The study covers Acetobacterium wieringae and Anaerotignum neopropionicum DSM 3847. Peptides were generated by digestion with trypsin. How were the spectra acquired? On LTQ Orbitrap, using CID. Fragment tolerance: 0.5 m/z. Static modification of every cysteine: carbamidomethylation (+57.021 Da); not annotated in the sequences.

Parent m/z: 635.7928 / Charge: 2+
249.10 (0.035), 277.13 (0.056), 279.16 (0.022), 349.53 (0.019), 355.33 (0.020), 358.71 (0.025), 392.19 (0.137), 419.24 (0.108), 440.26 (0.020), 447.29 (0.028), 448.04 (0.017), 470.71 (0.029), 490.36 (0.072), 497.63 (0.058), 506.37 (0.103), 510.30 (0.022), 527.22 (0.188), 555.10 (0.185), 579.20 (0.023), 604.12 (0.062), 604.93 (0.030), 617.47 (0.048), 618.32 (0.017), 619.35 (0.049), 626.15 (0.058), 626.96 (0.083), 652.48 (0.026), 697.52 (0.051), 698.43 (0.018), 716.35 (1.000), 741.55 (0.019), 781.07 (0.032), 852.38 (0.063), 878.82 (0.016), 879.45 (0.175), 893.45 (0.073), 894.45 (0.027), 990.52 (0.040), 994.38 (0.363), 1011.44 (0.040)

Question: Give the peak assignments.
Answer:
a2	249.10
b2	277.13
y6++	358.71
b3	392.19
y3	419.24
y7++	440.26
y4	490.36
y8++	497.63
a4	527.22
b4	555.10
y9++	579.20
y5	619.35
precursor-H2O++	626.96
y6	716.35
b7	852.38
y7	879.45
y8	994.38

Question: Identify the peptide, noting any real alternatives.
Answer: LYDYPEAPM(+15.99)R
Estimated confidence: 0.99